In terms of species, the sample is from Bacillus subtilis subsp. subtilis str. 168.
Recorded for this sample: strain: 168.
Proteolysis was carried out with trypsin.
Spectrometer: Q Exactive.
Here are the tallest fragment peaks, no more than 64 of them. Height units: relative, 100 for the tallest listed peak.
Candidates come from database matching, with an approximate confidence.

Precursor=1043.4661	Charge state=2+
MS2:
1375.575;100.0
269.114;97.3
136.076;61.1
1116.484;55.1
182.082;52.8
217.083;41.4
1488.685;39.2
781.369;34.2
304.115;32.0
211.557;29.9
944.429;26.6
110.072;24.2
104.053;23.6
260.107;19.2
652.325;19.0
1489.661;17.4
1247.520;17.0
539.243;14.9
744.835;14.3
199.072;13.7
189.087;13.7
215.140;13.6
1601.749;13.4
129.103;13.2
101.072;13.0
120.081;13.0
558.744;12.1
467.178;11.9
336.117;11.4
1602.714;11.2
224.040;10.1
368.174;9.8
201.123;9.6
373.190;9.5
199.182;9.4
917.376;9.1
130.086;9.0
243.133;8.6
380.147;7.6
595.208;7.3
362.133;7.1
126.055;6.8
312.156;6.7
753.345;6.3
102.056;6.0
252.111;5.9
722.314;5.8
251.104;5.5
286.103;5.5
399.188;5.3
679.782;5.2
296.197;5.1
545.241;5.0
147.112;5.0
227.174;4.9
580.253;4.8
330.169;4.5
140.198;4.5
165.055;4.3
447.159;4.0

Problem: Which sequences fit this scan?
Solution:
1. MVHNGIEYGDMQLISESY: 99%

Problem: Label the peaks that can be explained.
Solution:
101.072 immonium Q
102.056 immonium E
104.053 immonium M
110.072 immonium H
136.076 immonium Y
182.082 y1
189.087 internal-SE-CO
199.072 internal-SE-H2O
199.182 internal-LI-CO
201.123 internal-IS
215.140 internal-IE-CO
217.083 internal-SE
227.174 internal-LI
243.133 internal-IE
251.104 y2-H2O
252.111 internal-HN
260.107 internal-MQ
269.114 y2
286.103 internal-SES-H2O
304.115 internal-SES
312.156 internal-ISE-H2O
330.169 internal-ISE
336.117 internal-YGD
368.174 b3
373.190 internal-MQL
380.147 y3-H2O
467.178 y4-H2O
539.243 b5
558.744 b10²⁺
652.325 b6
679.782 b12-NH3²⁺
744.835 b13²⁺
781.369 b7
944.429 b8
1116.484 b10
1247.520 b11
1375.575 b12
1601.749 b14

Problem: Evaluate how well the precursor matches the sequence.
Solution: -0.3 ppm, based on a calculated m/z of 1043.4664.

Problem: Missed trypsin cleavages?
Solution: There are none.